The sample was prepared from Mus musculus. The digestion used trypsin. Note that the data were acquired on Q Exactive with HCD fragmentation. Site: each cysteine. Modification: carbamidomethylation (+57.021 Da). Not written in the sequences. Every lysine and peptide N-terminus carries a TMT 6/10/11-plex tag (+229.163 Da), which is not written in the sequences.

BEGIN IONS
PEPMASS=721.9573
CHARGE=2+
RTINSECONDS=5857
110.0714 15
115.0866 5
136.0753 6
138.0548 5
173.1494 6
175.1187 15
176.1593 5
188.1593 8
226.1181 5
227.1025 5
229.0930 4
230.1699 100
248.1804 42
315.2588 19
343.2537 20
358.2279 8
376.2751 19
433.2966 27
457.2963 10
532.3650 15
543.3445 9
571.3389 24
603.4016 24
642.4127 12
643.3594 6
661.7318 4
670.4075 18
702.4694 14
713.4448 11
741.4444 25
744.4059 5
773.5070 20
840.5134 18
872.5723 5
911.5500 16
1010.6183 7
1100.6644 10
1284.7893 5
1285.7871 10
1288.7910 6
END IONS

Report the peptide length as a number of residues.
Number of residues: 10.

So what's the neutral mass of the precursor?
1441.900 Da, the result of (m/z minus 1.00728) times 2.

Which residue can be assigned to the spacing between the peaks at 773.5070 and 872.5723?
The residue mass of valine (V) is 99.0684, which matches the gap of 99.0653.

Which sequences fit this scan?
INNVAVAVGK
Posterior probability: 99%

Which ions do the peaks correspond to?
y1 376.2751, y2 433.2966, y3 532.3650, y4 603.4016, y5 702.4694, y6 773.5070, y7 872.5723, y9 1100.6644, b1 343.2537, b2 457.2963, b3 571.3389, b4 670.4075, b5 741.4444, b6 840.5134, b7 911.5500, b8 1010.6183, a1 315.2588, a3 543.3445, a4 642.4127, precursor-NH3^2 713.4448, int. NN 229.0930, cleaved tag 230.1699

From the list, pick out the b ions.
b1, b2, b3, b4, b5, b6, b7 and b8.